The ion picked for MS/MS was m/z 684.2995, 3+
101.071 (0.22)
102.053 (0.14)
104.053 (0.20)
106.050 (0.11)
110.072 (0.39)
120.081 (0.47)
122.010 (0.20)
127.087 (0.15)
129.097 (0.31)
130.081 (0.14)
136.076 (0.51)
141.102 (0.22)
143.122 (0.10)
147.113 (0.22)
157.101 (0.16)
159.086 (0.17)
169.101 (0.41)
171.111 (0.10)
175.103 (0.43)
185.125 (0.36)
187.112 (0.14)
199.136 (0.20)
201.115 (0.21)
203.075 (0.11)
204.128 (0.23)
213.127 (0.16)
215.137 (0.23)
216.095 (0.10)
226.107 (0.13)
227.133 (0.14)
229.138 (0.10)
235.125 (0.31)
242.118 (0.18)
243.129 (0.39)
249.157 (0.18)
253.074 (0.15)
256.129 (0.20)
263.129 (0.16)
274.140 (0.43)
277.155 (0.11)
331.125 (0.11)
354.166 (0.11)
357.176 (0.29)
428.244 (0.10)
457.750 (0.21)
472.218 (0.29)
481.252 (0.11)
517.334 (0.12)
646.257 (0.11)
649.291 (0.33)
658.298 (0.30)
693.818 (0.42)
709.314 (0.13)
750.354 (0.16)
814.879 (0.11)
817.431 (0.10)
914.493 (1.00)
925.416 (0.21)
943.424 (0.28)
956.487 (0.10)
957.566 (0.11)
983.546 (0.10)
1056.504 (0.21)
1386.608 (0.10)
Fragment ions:
mz,ion
106.05,y1 +S
274.14,y3 +PA
943.42,b8
472.22,b8^2
1056.50,b9 +I
658.30,b12^2 +N(+0.98)SG
1386.61,b13 +A
693.82,b13^2
750.35,b14^2 +I
814.88,b15^2 +E
256.13,y3-H2O
354.17,b3-H2O
925.42,b8-H2O
649.29,b12-H2O^2
216.10,internal SGA
331.13,internal N(+0.98)SGA
102.05,immonium E
110.07,immonium H
Best hit: HPHDIIDDIN(+0.98)SGAIEC(+45.99)PAS (confidence 0.85)
Modified residues: deamidation on N10 and methylthio (MMTS) blocking on C16
Molecular formula: C85H131N23O32S2
Theoretical neutral mass: 2049.8772 Da
Intensity explained: 28%
Bonds covered: 8 of 18
Source protein: Large ribosomal subunit protein uL11 (RPL12, E1BTG1)
Location: 147-165
Order taken from the database: H1-D8, N10-G12, P17-A18

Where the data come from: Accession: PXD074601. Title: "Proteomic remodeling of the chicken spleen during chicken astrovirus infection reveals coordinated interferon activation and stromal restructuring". Source organism: Gallus gallus. The digesting enzyme was trypsin. Data were collected on Q Exactive.